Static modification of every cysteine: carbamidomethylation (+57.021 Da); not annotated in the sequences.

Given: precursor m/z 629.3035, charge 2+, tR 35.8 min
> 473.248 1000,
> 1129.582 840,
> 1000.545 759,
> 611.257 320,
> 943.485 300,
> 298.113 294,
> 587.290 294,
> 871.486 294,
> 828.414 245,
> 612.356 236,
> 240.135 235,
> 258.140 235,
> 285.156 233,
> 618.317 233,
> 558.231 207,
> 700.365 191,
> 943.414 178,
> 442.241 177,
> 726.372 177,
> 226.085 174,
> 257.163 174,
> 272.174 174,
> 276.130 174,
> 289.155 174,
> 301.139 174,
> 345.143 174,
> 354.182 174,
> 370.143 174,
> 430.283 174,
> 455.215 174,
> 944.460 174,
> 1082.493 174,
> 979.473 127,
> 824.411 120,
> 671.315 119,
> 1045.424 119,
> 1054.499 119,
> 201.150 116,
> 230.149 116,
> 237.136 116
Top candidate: WQNELNPSNR (highly likely)
Modified residues: none; Molecular formula: C53H80N18O18; Bond coverage: 3 of 9; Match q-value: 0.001; Protein: Cytosolic endo-beta-N-acetylglucosaminidase (LOC110539075, A0A8K9XM18); Precursor neutral mass: 1256.592 Da
Ion assignments:
> 473.248 1000 <y4+>,
> 1129.582 840 <n/a>,
> 1000.545 759 <n/a>,
> 611.257 320 <n/a>,
> 943.485 300 <n/a>,
> 298.113 294 <n/a>,
> 587.290 294 <y5+>,
> 871.486 294 <n/a>,
> 828.414 245 <n/a>,
> 612.356 236 <n/a>,
> 240.135 235 <n/a>,
> 258.140 235 <n/a>,
> 285.156 233 <n/a>,
> 618.317 233 <n/a>,
> 558.231 207 <b4+>,
> 700.365 191 <n/a>,
> 943.414 178 <n/a>,
> 442.241 177 <n/a>,
> 726.372 177 <n/a>,
> 226.085 174 <n/a>,
> 257.163 174 <n/a>,
> 272.174 174 <n/a>,
> 276.130 174 <n/a>,
> 289.155 174 <n/a>,
> 301.139 174 <n/a>,
> 345.143 174 <n/a>,
> 354.182 174 <n/a>,
> 370.143 174 <n/a>,
> 430.283 174 <n/a>,
> 455.215 174 <n/a>,
> 944.460 174 <n/a>,
> 1082.493 174 <n/a>,
> 979.473 127 <n/a>,
> 824.411 120 <n/a>,
> 671.315 119 <b5+>,
> 1045.424 119 <n/a>,
> 1054.499 119 <y9-NH3+>,
> 201.150 116 <n/a>,
> 230.149 116 <n/a>,
> 237.136 116 <n/a>

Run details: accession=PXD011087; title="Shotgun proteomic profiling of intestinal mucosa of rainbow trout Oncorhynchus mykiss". The sample was prepared from Oncorhynchus mykiss. Rainbow trout were bath-exposed to Yersinia ruckeri biotype 1 (CSF007-82) or biotype 2 (A7959-11), or mock-exposed to sterile broth, and the posterior intestinal mucosa was sampled to profile proteome changes. Pools of three fish form three biological replicates per group; these runs are the information-dependent acquisition runs at 3 days post exposure. Sample conditions: material: posterior intestinal mucosa; treatment: Yersinia ruckeri biotype 2 (A7959-11) bath exposure; time: 3 days post exposure; extract: FASP tryptic digest. The protein sample was treated with trypsin for digestion. Measured on TripleTOF 5600.